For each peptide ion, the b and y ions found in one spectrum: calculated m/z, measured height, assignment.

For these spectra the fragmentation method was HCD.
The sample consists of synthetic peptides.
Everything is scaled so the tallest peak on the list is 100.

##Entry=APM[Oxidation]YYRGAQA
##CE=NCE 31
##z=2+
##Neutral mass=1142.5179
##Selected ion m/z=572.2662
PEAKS
Mz 169.0972 Int 10.0 <b2>
Mz 218.1135 Int 4.0 <y2>
Mz 316.1326 Int 2.0 <b3>
Mz 428.1945 Int 3.0 <b7(2+)>
Mz 463.7131 Int 3.0 <b8(2+)>
Mz 479.1959 Int 2.0 <b4>
Mz 488.2213 Int 3.0 <y8(2+)>
Mz 502.2732 Int 7.0 <y5>
Mz 527.7424 Int 10.0 <b9(2+)>
Mz 536.7477 Int 100.0 <y9(2+)>
Mz 665.3365 Int 20.0 <y6>
Mz 798.3604 Int 2.0 <b6>
Mz 828.3999 Int 51.0 <y7>
Mz 855.3818 Int 4.0 <b7>
Mz 926.4189 Int 6.0 <b8>
Mz 975.4353 Int 30.0 <y8>
Mz 1072.4880 Int 3.0 <y9>

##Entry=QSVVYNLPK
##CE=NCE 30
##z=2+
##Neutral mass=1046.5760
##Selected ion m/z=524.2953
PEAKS
Mz 147.1128 Int 6.0 <y1>
Mz 216.0979 Int 17.0 <b2>
Mz 244.1656 Int 91.0 <y2>
Mz 315.1663 Int 9.0 <b3>
Mz 357.2496 Int 14.0 <y3>
Mz 367.2158 Int 10.0 <y6(2+)>
Mz 471.2926 Int 21.0 <y4>
Mz 634.3559 Int 100.0 <y5>
Mz 733.4243 Int 71.0 <y6>
Mz 832.4927 Int 32.0 <y7>
Mz 919.5247 Int 14.0 <y8>

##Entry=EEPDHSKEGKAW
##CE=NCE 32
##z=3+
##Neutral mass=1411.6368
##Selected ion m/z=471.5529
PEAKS
Mz 205.0972 Int 39.0 <y1>
Mz 259.0925 Int 14.0 <b2>
Mz 276.1343 Int 30.0 <y2>
Mz 359.6978 Int 3.0 <y6(2+)>
Mz 403.2138 Int 5.0 <y7(2+)>
Mz 404.2292 Int 5.0 <y3>
Mz 461.2507 Int 18.0 <y4>
Mz 471.7432 Int 66.0 <y8(2+)>
Mz 529.2567 Int 38.0 <y9(2+)>
Mz 577.7831 Int 100.0 <y10(2+)>
Mz 590.2933 Int 16.0 <y5>
Mz 604.7808 Int 7.0 <b11(2+)>
Mz 718.3882 Int 12.0 <y6>
Mz 805.4203 Int 24.0 <y7>
Mz 942.4792 Int 9.0 <y8>
Mz 1057.5061 Int 5.0 <y9>

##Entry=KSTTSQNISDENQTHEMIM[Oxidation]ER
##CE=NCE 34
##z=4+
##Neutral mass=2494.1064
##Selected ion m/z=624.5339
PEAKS
Mz 175.1190 Int 15.0 <y1>
Mz 216.1343 Int 6.0 <b2>
Mz 304.1616 Int 6.0 <y2>
Mz 374.1852 Int 9.0 <b7(2+)>
Mz 418.2296 Int 9.0 <b4>
Mz 430.7273 Int 4.0 <b8(2+)>
Mz 451.1969 Int 15.0 <y3>
Mz 481.2151 Int 12.0 <y7(2+)>
Mz 505.2617 Int 12.0 <b5>
Mz 531.7390 Int 5.0 <y8(2+)>
Mz 564.2810 Int 9.0 <y4>
Mz 595.7682 Int 4.0 <y9(2+)>
Mz 633.3203 Int 36.0 <b6>
Mz 652.7897 Int 15.0 <y10(2+)>
Mz 653.2995 Int 10.0 <b12(2+)>
Mz 695.3215 Int 22.0 <y5>
Mz 717.3110 Int 23.0 <y11(2+)>
Mz 731.3246 Int 8.0 <b19(3+)>
Mz 747.3632 Int 94.0 <b7>
Mz 774.8245 Int 33.0 <y12(2+)>
Mz 818.3405 Int 100.0 <y13(2+)>
Mz 824.3641 Int 26.0 <y6>
Mz 860.4472 Int 5.0 <b8>
Mz 874.8826 Int 9.0 <y14(2+)>
Mz 931.9040 Int 4.0 <y15(2+)>
Mz 961.4230 Int 27.0 <y7>
Mz 1062.4707 Int 16.0 <y8>
Mz 1304.5721 Int 4.0 <y10>

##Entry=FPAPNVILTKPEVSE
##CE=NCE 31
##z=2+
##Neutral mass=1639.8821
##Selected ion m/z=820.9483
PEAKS
Mz 148.0604 Int 6.0 <y1>
Mz 235.0925 Int 22.0 <y2>
Mz 245.1284 Int 100.0 <b2>
Mz 316.1656 Int 60.0 <b3>
Mz 334.1609 Int 7.0 <y3>
Mz 463.2035 Int 2.0 <y4>
Mz 527.2612 Int 5.0 <b5>
Mz 560.2562 Int 71.0 <y5>
Mz 589.8502 Int 3.0 <b11(2+)>
Mz 626.3297 Int 20.0 <b6>
Mz 654.3715 Int 13.0 <b12(2+)>
Mz 663.3692 Int 36.0 <y12(2+)>
Mz 688.3512 Int 27.0 <y6>
Mz 698.8878 Int 6.0 <y13(2+)>
Mz 703.9058 Int 9.0 <b13(2+)>
Mz 739.4138 Int 21.0 <b7>
Mz 789.3989 Int 33.0 <y7>
Mz 852.4978 Int 16.0 <b8>
Mz 902.4829 Int 40.0 <y8>
Mz 953.5455 Int 10.0 <b9>
Mz 1015.5670 Int 37.0 <y9>
Mz 1081.6405 Int 12.0 <b10>
Mz 1114.6354 Int 10.0 <y10>
Mz 1178.6932 Int 3.0 <b11>
Mz 1228.6783 Int 7.0 <y11>
Mz 1307.7358 Int 2.0 <b12>
Mz 1325.7311 Int 35.0 <y12>
Mz 1396.7682 Int 14.0 <y13>
Mz 1406.8042 Int 2.0 <b13>

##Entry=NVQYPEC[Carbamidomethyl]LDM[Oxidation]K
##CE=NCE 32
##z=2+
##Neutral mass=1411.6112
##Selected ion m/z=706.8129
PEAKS
Mz 147.1128 Int 6.0 <y1>
Mz 214.1186 Int 36.0 <b2>
Mz 294.1482 Int 17.0 <y2>
Mz 342.1772 Int 51.0 <b3>
Mz 409.1751 Int 6.0 <y3>
Mz 454.6963 Int 23.0 <y7(2+)>
Mz 505.2405 Int 8.0 <b4>
Mz 522.2592 Int 3.0 <y4>
Mz 682.2899 Int 15.0 <y5>
Mz 811.3325 Int 7.0 <y6>
Mz 908.3852 Int 100.0 <y7>
Mz 1071.4485 Int 33.0 <y8>
Mz 1119.4775 Int 2.0 <b9>
Mz 1199.5071 Int 9.0 <y9>

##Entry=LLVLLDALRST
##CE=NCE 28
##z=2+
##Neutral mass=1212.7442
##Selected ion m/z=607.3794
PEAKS
Mz 120.0655 Int 1.0 <y1>
Mz 207.0975 Int 5.0 <y2>
Mz 227.1754 Int 100.0 <b2>
Mz 326.2438 Int 68.0 <b3>
Mz 363.1987 Int 12.0 <y3>
Mz 439.3279 Int 29.0 <b4>
Mz 444.7611 Int 2.0 <y8(2+)>
Mz 476.2827 Int 12.0 <y4>
Mz 494.2953 Int 6.0 <y9(2+)>
Mz 504.3342 Int 4.0 <b9(2+)>
Mz 547.3198 Int 22.0 <y5>
Mz 552.4119 Int 6.0 <b5>
Mz 662.3468 Int 74.0 <y6>
Mz 667.4389 Int 3.0 <b6>
Mz 738.4760 Int 3.0 <b7>
Mz 775.4308 Int 92.0 <y7>
Mz 888.5149 Int 85.0 <y8>
Mz 987.5833 Int 70.0 <y9>
Mz 1007.6612 Int 7.0 <b9>
Mz 1100.6674 Int 7.0 <y10>

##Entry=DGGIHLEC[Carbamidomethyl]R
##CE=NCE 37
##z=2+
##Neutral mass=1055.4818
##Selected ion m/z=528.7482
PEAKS
Mz 173.0557 Int 12.0 <b2>
Mz 175.1190 Int 12.0 <y1>
Mz 230.0771 Int 30.0 <b3>
Mz 297.1557 Int 2.0 <b6(2+)>
Mz 335.1496 Int 45.0 <y2>
Mz 343.1612 Int 2.0 <b4>
Mz 357.6712 Int 100.0 <y5(2+)>
Mz 414.2133 Int 4.0 <y6(2+)>
Mz 442.7240 Int 5.0 <y7(2+)>
Mz 464.1922 Int 38.0 <y3>
Mz 471.2347 Int 14.0 <y8(2+)>
Mz 480.2201 Int 13.0 <b5>
Mz 577.2762 Int 75.0 <y4>
Mz 593.3042 Int 3.0 <b6>
Mz 714.3351 Int 59.0 <y5>
Mz 722.3468 Int 2.0 <b7>
Mz 827.4193 Int 2.0 <y6>
Mz 884.4407 Int 2.0 <y7>

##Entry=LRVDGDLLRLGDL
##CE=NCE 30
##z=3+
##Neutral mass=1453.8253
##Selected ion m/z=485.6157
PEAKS
Mz 132.1019 Int 33.0 <y1>
Mz 247.1288 Int 7.0 <y2>
Mz 270.1924 Int 4.0 <b2>
Mz 304.1503 Int 1.0 <y3>
Mz 328.6718 Int 3.0 <b6(2+)>
Mz 400.2554 Int 1.0 <y7(2+)>
Mz 417.2344 Int 4.0 <y4>
Mz 484.2878 Int 8.0 <b4>
Mz 519.8063 Int 25.0 <b9(2+)>
Mz 541.3093 Int 7.0 <b5>
Mz 573.3355 Int 35.0 <y5>
Mz 576.3484 Int 4.0 <b10(2+)>
Mz 604.8591 Int 17.0 <b11(2+)>
Mz 656.3362 Int 65.0 <b6>
Mz 662.3726 Int 100.0 <b12(2+)>
Mz 686.4196 Int 56.0 <y6>
Mz 769.4203 Int 15.0 <b7>
Mz 799.5036 Int 5.0 <y7>

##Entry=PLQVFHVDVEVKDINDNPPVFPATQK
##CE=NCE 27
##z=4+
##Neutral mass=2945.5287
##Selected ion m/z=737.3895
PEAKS
Mz 147.1128 Int 2.0 <y1>
Mz 211.1441 Int 8.0 <b2>
Mz 272.6581 Int 3.0 <y5(2+)>
Mz 275.1714 Int 1.0 <y2>
Mz 339.2027 Int 7.0 <b3>
Mz 346.1923 Int 2.0 <y6(2+)>
Mz 361.7029 Int 6.0 <b6(2+)>
Mz 376.2191 Int 2.0 <y3>
Mz 411.2371 Int 3.0 <b7(2+)>
Mz 438.2711 Int 4.0 <b4>
Mz 444.2529 Int 8.0 <y8(2+)>
Mz 447.2562 Int 1.0 <y4>
Mz 468.7505 Int 4.0 <b8(2+)>
Mz 492.7793 Int 100.0 <y9(2+)>
Mz 518.2847 Int 2.0 <b9(2+)>
Mz 544.3090 Int 25.0 <y5>
Mz 549.8007 Int 1.0 <y10(2+)>
Mz 578.6456 Int 3.0 <b15(3+)>
Mz 582.8060 Int 6.0 <b10(2+)>
Mz 585.3395 Int 3.0 <b5>
Mz 616.9879 Int 18.0 <b16(3+)>
Mz 632.3402 Int 3.0 <b11(2+)>
Mz 655.0022 Int 12.0 <b17(3+)>
Mz 687.3531 Int 4.0 <b18(3+)>
Mz 691.3774 Int 17.0 <y6>
Mz 722.3984 Int 4.0 <b6>
Mz 753.9012 Int 4.0 <b13(2+)>
Mz 790.4457 Int 8.0 <y7>
Mz 810.4432 Int 3.0 <b14(2+)>
Mz 821.4669 Int 3.0 <b7>
Mz 867.4647 Int 3.0 <b15(2+)>
Mz 887.4985 Int 59.0 <y8>
Mz 912.8046 Int 2.0 <y24(3+)>
Mz 924.9781 Int 13.0 <b16(2+)>
Mz 936.4938 Int 3.0 <b8>
Mz 950.4993 Int 2.0 <y25(3+)>
Mz 956.4942 Int 1.0 <y17(2+)>
Mz 981.9996 Int 30.0 <b17(2+)>
Mz 984.5513 Int 26.0 <y9>
Mz 1035.5621 Int 3.0 <b9>
Mz 1063.5419 Int 2.0 <y19(2+)>
Mz 1098.5942 Int 2.0 <y10>
Mz 1128.5865 Int 1.0 <b20(2+)>
Mz 1164.6047 Int 4.0 <b10>
Mz 1263.6732 Int 5.0 <b11>

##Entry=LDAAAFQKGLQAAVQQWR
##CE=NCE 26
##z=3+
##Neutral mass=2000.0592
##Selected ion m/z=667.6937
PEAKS
Mz 175.1190 Int 8.0 <y1>
Mz 229.1183 Int 56.0 <b2>
Mz 300.1554 Int 48.0 <b3>
Mz 309.1613 Int 3.0 <y4(2+)>
Mz 358.6956 Int 6.0 <y5(2+)>
Mz 361.1983 Int 12.0 <y2>
Mz 371.1925 Int 23.0 <b4>
Mz 394.2141 Int 4.0 <y6(2+)>
Mz 429.7327 Int 4.0 <y7(2+)>
Mz 442.2296 Int 16.0 <b5>
Mz 451.7402 Int 2.0 <b9(2+)>
Mz 489.2568 Int 17.0 <y3>
Mz 493.7620 Int 8.0 <y8(2+)>
Mz 508.2822 Int 3.0 <b10(2+)>
Mz 572.3115 Int 11.0 <b11(2+)>
Mz 589.2980 Int 5.0 <b6>
Mz 607.8300 Int 13.0 <b12(2+)>
Mz 617.3154 Int 46.0 <y4>
Mz 642.8622 Int 15.0 <y11(2+)>
Mz 643.3486 Int 19.0 <b13(2+)>
Mz 692.8828 Int 2.0 <b14(2+)>
Mz 706.8915 Int 22.0 <y12(2+)>
Mz 716.3839 Int 43.0 <y5>
Mz 780.4257 Int 79.0 <y13(2+)>
Mz 787.4210 Int 37.0 <y6>
Mz 815.9443 Int 100.0 <y14(2+)>
Mz 845.4516 Int 4.0 <b8>
Mz 851.4628 Int 54.0 <y15(2+)>
Mz 858.4581 Int 39.0 <y7>
Mz 886.9814 Int 62.0 <y16(2+)>
Mz 902.4730 Int 6.0 <b9>
Mz 944.4948 Int 33.0 <y17(2+)>
Mz 986.5167 Int 14.0 <y8>
Mz 1015.5571 Int 10.0 <b10>
Mz 1099.6007 Int 1.0 <y9>
Mz 1143.6157 Int 3.0 <b11>
Mz 1156.6222 Int 12.0 <y10>
Mz 1214.6528 Int 2.0 <b12>
Mz 1284.7172 Int 2.0 <y11>
Mz 1285.6899 Int 5.0 <b13>